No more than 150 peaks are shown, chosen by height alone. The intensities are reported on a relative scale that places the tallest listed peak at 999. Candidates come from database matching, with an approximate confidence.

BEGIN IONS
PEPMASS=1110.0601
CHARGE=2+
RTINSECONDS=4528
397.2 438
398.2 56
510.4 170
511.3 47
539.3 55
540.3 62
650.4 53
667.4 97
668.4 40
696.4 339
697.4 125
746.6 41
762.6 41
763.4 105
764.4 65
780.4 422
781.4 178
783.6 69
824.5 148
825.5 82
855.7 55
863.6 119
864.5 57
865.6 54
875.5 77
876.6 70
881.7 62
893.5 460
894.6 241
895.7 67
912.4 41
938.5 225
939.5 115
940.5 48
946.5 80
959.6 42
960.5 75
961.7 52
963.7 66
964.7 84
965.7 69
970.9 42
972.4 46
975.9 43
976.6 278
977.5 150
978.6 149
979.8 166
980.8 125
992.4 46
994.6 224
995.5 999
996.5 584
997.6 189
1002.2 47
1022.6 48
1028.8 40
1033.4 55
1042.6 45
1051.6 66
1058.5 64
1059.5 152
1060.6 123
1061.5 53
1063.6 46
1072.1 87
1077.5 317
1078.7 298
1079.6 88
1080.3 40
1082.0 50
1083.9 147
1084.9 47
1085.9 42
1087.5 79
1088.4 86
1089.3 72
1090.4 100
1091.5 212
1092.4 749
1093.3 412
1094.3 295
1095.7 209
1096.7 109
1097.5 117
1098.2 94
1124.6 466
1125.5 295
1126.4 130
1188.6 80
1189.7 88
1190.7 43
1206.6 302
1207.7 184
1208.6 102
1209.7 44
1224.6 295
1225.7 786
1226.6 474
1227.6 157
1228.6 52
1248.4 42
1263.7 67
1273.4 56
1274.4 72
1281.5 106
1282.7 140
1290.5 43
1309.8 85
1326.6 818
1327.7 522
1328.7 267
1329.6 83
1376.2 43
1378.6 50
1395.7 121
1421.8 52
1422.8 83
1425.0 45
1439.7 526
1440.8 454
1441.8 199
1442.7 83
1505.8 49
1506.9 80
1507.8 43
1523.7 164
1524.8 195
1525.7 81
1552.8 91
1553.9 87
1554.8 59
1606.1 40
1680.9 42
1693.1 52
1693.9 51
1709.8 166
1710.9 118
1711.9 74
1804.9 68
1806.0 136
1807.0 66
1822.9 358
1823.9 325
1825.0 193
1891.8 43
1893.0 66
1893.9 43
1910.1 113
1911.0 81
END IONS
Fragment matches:
y8 995.5
y11 1326.6
y10 1225.7
y8 isotope 996.5
y12 1439.7
y11 isotope 1327.7
y10 isotope 1226.6
y9 1124.6
b7 893.5
y12 isotope 1440.8
y3 397.2
b6 780.4
b15 1822.9
y5 696.4
b15 isotope 1823.9
b9-H2O 1077.5
b10-H2O 1206.6
b10 1224.6
y9 isotope 1125.5
b8-H2O 976.6
b7 isotope 894.6
y7 938.5
b8 994.6
b9 1095.7
b10-H2O isotope 1207.7
b6 isotope 781.4
y4 510.4
b14 1709.8
b13 1523.7
y6 824.5
b15-NH3 1806.0
y5 isotope 697.4
b12 1395.7
b14 isotope 1710.9
y7 isotope 939.5
b9 isotope 1096.7
b11 1281.5
b6-NH3 763.4
b5 667.4
y13 1552.8
y13 isotope 1553.9
y6 isotope 825.5
b7-H2O 875.5
b15-H2O 1804.9
b11-H2O 1263.7
b15-NH3 isotope 1807.0
b16-NH3 1893.0
b6-NH3 isotope 764.4
y3 isotope 398.2
b4 539.3
b5-NH3 650.4
y12-H2O 1421.8
b12-NH3 1378.6
b13-H2O 1505.8
b16-NH3 isotope 1893.9
y14 1680.9
b5 isotope 668.4
Leading candidate: IFYDQILTTEGNQWLSYK
Confidence: high
Chemical formula: C104H151N23O31
Precursor mass error: +5.0 ppm
Explained intensity: 60%
Bonds covered: 12 of 17
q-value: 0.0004
Order not shown by the fragments: I1-D4, S16-K18

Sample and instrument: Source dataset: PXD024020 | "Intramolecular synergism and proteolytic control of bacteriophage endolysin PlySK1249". Organisms in this study: Streptococcus agalactiae FSL S3-026 and Streptococcus dysgalactiae subsp. equisimilis SK1249. The study examines how the multidomain architecture of the Streptococcus dysgalactiae phage endolysin PlySK1249 (amidase, LysM binding and CHAP endopeptidase domains) contributes to lysis and how host cell wall proteases cleave it. LC-MS/MS was used for three purposes: peptidoglycan digests from the full enzyme and truncated constructs, gel bands of proteolysed endolysin, and size-exclusion fractions of a cell wall protein extract, to identify the proteases. Proteolytic enzyme: trypsin. Fragment m/z values are accurate only to about 0.5.